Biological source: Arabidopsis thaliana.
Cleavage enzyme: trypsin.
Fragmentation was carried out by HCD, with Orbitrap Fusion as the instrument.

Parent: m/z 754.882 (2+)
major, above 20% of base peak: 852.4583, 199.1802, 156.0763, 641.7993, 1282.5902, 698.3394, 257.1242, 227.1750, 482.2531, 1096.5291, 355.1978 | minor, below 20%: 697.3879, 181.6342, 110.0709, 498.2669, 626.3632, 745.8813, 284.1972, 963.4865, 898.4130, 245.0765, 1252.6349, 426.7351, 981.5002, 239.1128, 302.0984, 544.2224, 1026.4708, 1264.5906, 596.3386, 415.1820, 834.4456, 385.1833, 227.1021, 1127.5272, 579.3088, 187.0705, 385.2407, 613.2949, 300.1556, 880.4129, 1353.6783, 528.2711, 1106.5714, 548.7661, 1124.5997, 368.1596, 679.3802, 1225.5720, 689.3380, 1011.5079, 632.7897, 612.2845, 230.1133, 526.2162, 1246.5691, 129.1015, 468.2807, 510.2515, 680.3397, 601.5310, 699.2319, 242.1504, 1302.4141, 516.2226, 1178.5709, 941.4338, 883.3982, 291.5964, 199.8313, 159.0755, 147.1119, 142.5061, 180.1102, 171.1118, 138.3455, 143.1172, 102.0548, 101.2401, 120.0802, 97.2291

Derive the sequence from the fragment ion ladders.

For precursor m/z 754.882 and charge 2+: neutral mass 1507.749 Da.

Stepping through the y ions from the C-terminus, beginning from water plus a proton (19.018):
y1 156.0763: +137.0585 = H
y2 257.1242: +101.0479 = T
y3 385.1833: +128.0591 = Q
y4 498.2669: +113.0836 = L/I
y5 626.3632: +128.0963 = K
y7 852.4583: +226.0951 = possibly E + P (order not shown)
y8 981.5002: +129.0419 = E
y9 1096.5291: +115.0289 = D
y10 1225.5720: +129.0429 = E
y11 1282.5902: +57.0182 = G
Intact peptide (MH+) less the final y ion: 226.17 = maybe L/I + L/I

The b-ion series, read from the N-terminus, with a start of 1.007 (one proton):
b2 227.1750: +226.1677 = maybe L/I + L/I
b3 284.1972: +57.0222 = G
b5 528.2711: +244.0739 = possibly D + E, or M(+15.99) + P (order not shown)
b(n) 883.3982: +355.1271 = an open gap
b(n) 1011.5079: +128.1097 = K
b(n) 1252.6349: +241.1270 = possibly L/I + Q (order not shown)
b(n) 1353.6783: +101.0434 = T
Delta (MH+ - H2O - last b): 137.07 = H

Result: (226.1677 Da)GEDE(226.0951 Da)KLQTH, incomplete where a mass is shown. Leu and Ile weigh the same, so both are written L.

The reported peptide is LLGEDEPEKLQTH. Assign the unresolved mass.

Gap 226.1677 -> LL (226.168)
Gap 226.0951 -> PE (226.095)
Total: 1507.752 Da calculated, 1507.749 Da from the precursor.

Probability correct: 99%
What each peak is: imm. E 102.05, imm. H 110.07, internal LG-28 143.12, y1 156.08, internal GE-28 159.08, internal LG 171.11, internal GE 187.07, a2 199.18, internal EP 227.10, b2 227.18, internal QT 230.11, y2-18 239.11, internal LQ 242.15, internal ED 245.08, y2 257.12, b3 284.20, internal LGE 300.16, internal GED 302.10, internal PEK 355.20, y3-17 368.16, y3 385.18, internal LGED 415.18, y7^2 426.74, internal PEKL 468.28, y8-18^2 482.25, y4 498.27, b5-18 510.25, b5 528.27, y9^2 548.77, internal PEKLQ 596.34, y10^2 613.29, y5 626.36, y11-18^2 632.79, y11^2 641.80, y12-18^2 689.34, internal PEKLQT 697.39, y12^2 698.34, prec-18^2 745.88, y7-18 834.45, y7 852.46, b8 883.40, y8-18 963.49, y8 981.50, b9 1011.51, y9 1096.53, b10-18 1106.57, y10 1225.57, b11 1252.63, y11-18 1264.59, y11 1282.59, b12 1353.68